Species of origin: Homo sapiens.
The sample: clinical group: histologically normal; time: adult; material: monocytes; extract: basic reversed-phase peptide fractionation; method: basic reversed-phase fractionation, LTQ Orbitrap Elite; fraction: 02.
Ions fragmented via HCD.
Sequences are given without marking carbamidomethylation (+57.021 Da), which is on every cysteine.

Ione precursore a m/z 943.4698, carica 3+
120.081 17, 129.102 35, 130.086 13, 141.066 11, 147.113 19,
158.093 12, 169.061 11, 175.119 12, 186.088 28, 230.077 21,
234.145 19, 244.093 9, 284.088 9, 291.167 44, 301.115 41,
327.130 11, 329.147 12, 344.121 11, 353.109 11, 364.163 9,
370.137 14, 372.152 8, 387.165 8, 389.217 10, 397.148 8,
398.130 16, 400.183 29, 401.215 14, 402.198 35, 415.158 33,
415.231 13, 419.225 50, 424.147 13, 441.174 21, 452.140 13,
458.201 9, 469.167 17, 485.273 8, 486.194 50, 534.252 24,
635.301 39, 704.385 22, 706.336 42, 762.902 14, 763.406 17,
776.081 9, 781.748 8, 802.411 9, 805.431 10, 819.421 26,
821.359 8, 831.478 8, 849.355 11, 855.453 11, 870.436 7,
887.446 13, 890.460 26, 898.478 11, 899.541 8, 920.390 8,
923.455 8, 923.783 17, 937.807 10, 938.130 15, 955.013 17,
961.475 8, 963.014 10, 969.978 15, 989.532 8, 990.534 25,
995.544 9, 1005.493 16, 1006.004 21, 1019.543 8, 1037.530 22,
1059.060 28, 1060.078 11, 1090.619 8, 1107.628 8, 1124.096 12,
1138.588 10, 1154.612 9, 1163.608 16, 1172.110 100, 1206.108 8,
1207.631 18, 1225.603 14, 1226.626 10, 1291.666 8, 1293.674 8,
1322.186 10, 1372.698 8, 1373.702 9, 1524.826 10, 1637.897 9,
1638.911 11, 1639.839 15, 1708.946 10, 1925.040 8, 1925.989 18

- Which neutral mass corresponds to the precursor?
  Mass (neutral) 2827.388 Da, computed as (m/z − 1.00728) × 3.

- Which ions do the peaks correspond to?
  120.08 is Imm-F; 129.10 is y1-H2O; 130.09 is y1-NH3; 147.11 is y1; 158.09 is a2; 169.06 is b2-NH3; 186.09 is b2; 230.08 is ND internal; 234.15 is y2; 244.09 is DQ internal; 284.09 is b3-NH3; 291.17 is y3; 301.12 is b3; 344.12 is NDN internal; 364.16 is PEH internal; 387.17 is a4; 397.15 is b4-H2O; 398.13 is b4-NH3; 401.22 is y4-H2O; 402.20 is y4-NH3; 415.16 is b4; 415.23 is PGFL internal; 419.23 is y4; 458.20 is a5; 469.17 is b5-NH3; 486.19 is b5; 534.25 is y5; 635.30 is y6; 704.39 is PEHALR internal; 706.34 is y7; 802.41 is b15 2+; 819.42 is y8; 821.36 is a8; 849.36 is b8; 887.45 is b17-H2O 2+; 890.46 is y9; 898.48 is y17 2+; 920.39 is b9; 955.01 is y18 2+; 961.48 is b18-NH3 2+; 969.98 is b18 2+; 990.53 is y19 2+; 1005.49 is b19 2+; 1037.53 is y10; 1059.06 is y20 2+; 1138.59 is y11; 1163.61 is y22-NH3 2+; 1172.11 is y22 2+; 1207.63 is y23 2+; 1225.60 is y12; 1639.84 is y16

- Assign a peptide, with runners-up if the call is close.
  ANDNAPEHALRPGFLSTFALATDQGSK
Reliability: almost certain

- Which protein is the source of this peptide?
  Ragulator complex protein LAMTOR3 (LAMTOR3, Q9UHA4), residues 36 to 62.